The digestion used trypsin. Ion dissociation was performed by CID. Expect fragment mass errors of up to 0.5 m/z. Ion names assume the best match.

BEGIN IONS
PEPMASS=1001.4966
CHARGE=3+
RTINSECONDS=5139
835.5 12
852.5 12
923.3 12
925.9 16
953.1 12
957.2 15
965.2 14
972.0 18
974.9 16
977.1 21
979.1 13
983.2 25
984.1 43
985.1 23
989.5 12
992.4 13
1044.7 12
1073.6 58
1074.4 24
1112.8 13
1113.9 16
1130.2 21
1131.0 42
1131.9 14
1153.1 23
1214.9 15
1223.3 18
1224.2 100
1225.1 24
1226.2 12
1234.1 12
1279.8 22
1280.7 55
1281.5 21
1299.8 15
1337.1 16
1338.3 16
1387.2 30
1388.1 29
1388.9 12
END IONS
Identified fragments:
- 983.2: b17(2+)
- 1073.6: y20(2+)
- 1131.0: y21(2+)
- 1337.1: y24(2+) or b24(2+)
- 1387.2: y25(2+)
Peptide: TQTIIWNGPMGVFEFDKFAMGTEAIAK
Confidence: 90%
Molecular formula: C138H208N32O39S2; Calculated monoisotopic mass: 3001.4718 Da; Matched intensity: 19%; Bond coverage: 4 of 26